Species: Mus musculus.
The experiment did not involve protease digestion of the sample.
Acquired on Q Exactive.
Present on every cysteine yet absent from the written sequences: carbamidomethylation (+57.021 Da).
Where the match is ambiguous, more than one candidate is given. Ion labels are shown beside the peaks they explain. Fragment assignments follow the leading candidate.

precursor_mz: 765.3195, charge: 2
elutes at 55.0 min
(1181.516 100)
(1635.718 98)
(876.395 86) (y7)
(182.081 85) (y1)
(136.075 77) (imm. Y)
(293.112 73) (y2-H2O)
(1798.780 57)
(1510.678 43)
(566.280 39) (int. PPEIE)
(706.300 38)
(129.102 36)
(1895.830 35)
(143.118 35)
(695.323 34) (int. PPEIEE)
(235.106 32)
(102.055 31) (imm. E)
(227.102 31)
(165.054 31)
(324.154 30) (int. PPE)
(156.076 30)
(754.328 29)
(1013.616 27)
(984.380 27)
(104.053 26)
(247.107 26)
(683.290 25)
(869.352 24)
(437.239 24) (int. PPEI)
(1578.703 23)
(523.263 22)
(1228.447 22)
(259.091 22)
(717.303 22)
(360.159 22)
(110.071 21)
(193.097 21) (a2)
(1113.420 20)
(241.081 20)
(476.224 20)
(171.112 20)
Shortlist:
1. GYGDSSSPPEIEEY (0.60)